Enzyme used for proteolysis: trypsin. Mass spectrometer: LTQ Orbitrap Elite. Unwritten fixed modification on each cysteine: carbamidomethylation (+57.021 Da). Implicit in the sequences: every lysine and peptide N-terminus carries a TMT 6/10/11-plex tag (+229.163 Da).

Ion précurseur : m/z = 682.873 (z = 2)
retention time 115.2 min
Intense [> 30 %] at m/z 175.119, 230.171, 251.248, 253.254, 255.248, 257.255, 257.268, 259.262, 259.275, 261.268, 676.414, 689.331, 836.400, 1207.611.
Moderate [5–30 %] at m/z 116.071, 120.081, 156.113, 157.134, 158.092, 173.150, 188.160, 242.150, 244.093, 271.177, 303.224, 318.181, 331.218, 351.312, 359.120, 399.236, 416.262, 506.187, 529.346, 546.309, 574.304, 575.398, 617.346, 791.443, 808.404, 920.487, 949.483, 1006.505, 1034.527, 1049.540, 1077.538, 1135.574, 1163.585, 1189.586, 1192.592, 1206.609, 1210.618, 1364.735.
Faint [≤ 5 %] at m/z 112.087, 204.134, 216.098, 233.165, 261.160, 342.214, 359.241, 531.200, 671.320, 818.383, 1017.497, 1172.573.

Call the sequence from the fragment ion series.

The neutral mass calculated from the precursor m/z 682.873 and charge 2+ is 1363.731 Da.

y series | from C-terminus | start H2O + H+ (19.018):
y1 175.119: +156.101 = R
y3 359.241: +184.122 = perhaps A + L/I (order unknown)
y4 416.262: +57.021 = G
y5 529.346: +113.084 = L/I
y6 676.414: +147.068 = F
y7 791.443: +115.029 = D
y8 920.487: +129.044 = E
y9 1034.527: +114.040 = N
Step from the final y ion to the whole peptide (MH+): 330.21 = T with the terminal +229.16

Here is the b series, read from the N-terminus and starting from a proton (1.007):
b1 331.218: +330.211 = T with the terminal +229.16
b3 574.304: +243.086 = perhaps D + Q, or E + N, or G + W (order unknown)
b4 689.331: +115.027 = D
b5 836.400: +147.069 = F
b6 949.483: +113.083 = L/I
b7 1006.505: +57.022 = G
b8 1077.538: +71.033 = A
Mass difference, last b ion to MH+ minus H2O: 269.19 = perhaps L/I + R (order unknown)

Given the precursor mass, the b ion at 1077.538 and the y ion at 175.119 break bonds that are 113.09 apart: L/I

With a calculated mass of 1363.730 Da, TNEDFIGALR is the matched peptide. The ladders do not distinguish L from I.

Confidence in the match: 99%
Annotated peaks: 112.087 [imm(R-NH3)], 120.081 [imm(F)], 158.092 [y1-NH3], 175.119 [y1], 230.171 [cleaved tag], 242.150 [int. IGA], 271.177 [y2-NH3], 303.224 [a1], 318.181 [int. FIG], 331.218 [b1], 342.214 [y3-NH3], 359.120 [int. NED], 359.241 [y3], 399.236 [y4-NH3], 416.262 [y4], 506.187 [int. NEDF], 529.346 [y5], 546.309 [a3], 574.304 [b3], 671.320 [b4-H2O], 676.414 [y6], 689.331 [b4], 791.443 [y7], 808.404 [a5], 818.383 [b5-H2O], 836.400 [b5], 920.487 [y8], 949.483 [b6], 1006.505 [b7], 1017.497 [y9-NH3], 1034.527 [y9], 1077.538 [b8], 1364.735 [prec]